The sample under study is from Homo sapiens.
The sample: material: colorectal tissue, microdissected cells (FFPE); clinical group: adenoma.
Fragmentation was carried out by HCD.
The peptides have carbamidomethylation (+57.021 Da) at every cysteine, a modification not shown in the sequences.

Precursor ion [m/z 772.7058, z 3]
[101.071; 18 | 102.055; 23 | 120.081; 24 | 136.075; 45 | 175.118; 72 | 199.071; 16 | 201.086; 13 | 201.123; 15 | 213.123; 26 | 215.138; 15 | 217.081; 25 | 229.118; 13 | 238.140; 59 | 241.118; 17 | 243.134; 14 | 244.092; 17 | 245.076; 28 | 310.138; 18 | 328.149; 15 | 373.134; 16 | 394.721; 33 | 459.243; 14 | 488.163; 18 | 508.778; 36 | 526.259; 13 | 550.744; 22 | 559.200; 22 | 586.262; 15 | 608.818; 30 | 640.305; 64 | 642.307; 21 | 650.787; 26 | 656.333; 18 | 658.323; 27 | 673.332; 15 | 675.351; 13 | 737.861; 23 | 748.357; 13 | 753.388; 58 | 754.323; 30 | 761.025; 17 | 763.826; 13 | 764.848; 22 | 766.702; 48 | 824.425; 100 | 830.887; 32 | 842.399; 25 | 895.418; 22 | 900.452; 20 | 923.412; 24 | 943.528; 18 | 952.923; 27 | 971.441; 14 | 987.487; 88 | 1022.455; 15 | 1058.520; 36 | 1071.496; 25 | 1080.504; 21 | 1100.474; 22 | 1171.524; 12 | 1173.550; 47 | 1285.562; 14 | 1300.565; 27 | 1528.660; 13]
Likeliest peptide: AALRDEGEEEAEVELAESGRR - 99%
Modifications: none
Formula: C93H154N30O39
Monoisotopic mass: 2315.0989 Da
Error: -1.5 ppm
Organism: Homo sapiens
Residues whose order the peaks leave open: A1-R4, G7-E8, A16-E17, S18-R20
Explained peaks:
175.118,y1
238.140,y4++
766.702,precursor-H2O+++
508.778,y9++
394.721,y7++
830.887,y15++
608.818,y11++
245.076,internal-DE
658.323,y6-NH3
1300.565,b12
952.923,y17++
650.787,b12++
842.399,b8
1071.496,b20++
217.081,internal-ES
737.861,y13++
102.055,imm E
895.418,y16++
1100.474,b10
764.848,b14++
550.744,b10++
900.452,y8-NH3
656.333,b6
199.071,internal-ES-H2O
215.138,internal-EL-CO
201.123,internal-EV-CO
586.262,b11++
673.332,y12++
1022.455,y18-NH3++
971.441,b9
243.134,internal-EL
459.243,y8++
201.086,internal-EA
675.351,y6
229.118,internal-EV
1528.660,b14
1171.524,b11